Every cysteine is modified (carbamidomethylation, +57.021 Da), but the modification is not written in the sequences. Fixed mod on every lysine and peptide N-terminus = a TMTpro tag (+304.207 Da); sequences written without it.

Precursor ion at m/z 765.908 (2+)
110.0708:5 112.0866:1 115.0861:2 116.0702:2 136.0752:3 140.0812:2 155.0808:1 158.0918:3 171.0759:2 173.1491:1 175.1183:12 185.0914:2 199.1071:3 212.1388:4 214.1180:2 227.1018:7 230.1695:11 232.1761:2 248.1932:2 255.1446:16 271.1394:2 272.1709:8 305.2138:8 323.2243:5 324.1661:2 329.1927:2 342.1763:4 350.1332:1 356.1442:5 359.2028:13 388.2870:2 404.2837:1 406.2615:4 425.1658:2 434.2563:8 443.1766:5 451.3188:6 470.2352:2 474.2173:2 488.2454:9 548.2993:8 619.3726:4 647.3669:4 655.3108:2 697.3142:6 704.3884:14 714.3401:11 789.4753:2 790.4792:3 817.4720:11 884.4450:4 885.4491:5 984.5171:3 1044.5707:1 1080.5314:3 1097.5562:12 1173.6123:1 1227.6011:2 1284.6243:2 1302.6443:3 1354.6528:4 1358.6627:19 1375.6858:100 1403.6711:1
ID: ENVGLPEESPR
Conf.: 99%
Modifications: only the fixed ones; Molecular formula: C59[13C]7H108N16[15N]2O23; Theoretical neutral mass: 1529.8010 Da; Cleavages seen: 9 of 10; From protein: Protein ELYS (Ahctf1, Q8CJF7); Precursor neutral mass: 1529.801 Da; Stretches of unproven order: P6-E7
Ion assignments: 175.1183 -> y1; 272.1709 -> y2; 359.2028 -> y3; 488.2454 -> y4; 714.3401 -> y6; 884.4450 -> y8; 1097.5562 -> y10; 434.2563 -> b1; 548.2993 -> b2; 647.3669 -> b3; 704.3884 -> b4; 817.4720 -> b5; 158.0918 -> y1-NH3; 255.1446 -> y2-NH3; 342.1763 -> y3-NH3; 470.2352 -> y4-H2O; 697.3142 -> y6-NH3; 1080.5314 -> y10-NH3; 406.2615 -> a1; 619.3726 -> a3; 789.4753 -> a5; 271.1394 -> int NVG; 356.1442 -> int PEE; 443.1766 -> int PEES; 112.0866 -> immonium R-NH3; 305.2138 -> cleaved tag

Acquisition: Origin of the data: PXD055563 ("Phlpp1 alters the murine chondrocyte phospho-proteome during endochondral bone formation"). The specimen is from Mus musculus. Experimental condition: material: chondrocytes; extract: total protein (unenriched); fraction: 11. Cleavage enzyme: trypsin. Analysis was carried out on Orbitrap Fusion Lumos.